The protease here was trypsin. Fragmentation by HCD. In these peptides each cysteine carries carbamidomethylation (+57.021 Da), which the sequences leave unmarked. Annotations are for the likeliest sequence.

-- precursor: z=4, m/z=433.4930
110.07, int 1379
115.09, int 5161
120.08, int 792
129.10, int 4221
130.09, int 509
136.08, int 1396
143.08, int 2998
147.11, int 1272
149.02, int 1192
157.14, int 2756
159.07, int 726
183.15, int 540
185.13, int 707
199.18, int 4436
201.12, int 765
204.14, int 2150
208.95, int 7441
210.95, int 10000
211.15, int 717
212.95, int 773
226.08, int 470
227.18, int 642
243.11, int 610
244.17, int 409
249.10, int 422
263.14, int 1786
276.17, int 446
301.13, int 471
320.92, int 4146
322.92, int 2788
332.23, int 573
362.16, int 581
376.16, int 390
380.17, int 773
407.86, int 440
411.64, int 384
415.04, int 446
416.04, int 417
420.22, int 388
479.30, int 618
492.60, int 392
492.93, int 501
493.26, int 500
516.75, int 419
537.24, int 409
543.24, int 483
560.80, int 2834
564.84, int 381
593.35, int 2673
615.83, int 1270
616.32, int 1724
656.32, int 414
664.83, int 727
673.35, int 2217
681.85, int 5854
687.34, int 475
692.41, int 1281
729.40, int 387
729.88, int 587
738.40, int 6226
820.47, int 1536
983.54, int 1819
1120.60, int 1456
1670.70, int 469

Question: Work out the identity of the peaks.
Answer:
* 147.11 = y1 +K
* 204.14 = y2 +G
* 332.23 = y3 +K
* 593.35 = y5 +NF
* 692.41 = y6 +V
* 820.47 = y7 +Q
* 983.54 = y8 +Y
* 1120.60 = y9 +H
* 560.80 = y9++
* 681.85 = y11++ +NQ
* 738.40 = y12++ +L
* 492.60 = y12+++
* 143.08 = b2 +AA
* 129.10 = y1-H2O
* 130.09 = y1-NH3
* 616.32 = y10-NH3++
* 729.88 = y12-NH3++
* 115.09 = a2
* 157.14 = internal AL-CO
* 185.13 = internal AL
* 199.18 = internal LL-CO
* 227.18 = internal LL
* 243.11 = internal NQ
* 276.17 = internal FK
* 301.13 = internal HY
* 380.17 = internal NQH
* 493.26 = internal LNQH
* 543.24 = internal NQHY
* 110.07 = imm(H)
* 120.08 = imm(F)
* 136.08 = imm(Y)
* 492.93 = y12+++ isotope

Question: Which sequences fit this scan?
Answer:
- AALLNQHYQVNFKGK | secure

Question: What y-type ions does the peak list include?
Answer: y1, y2, y3, y5, y6, y7, y8, y9, y11 and y12.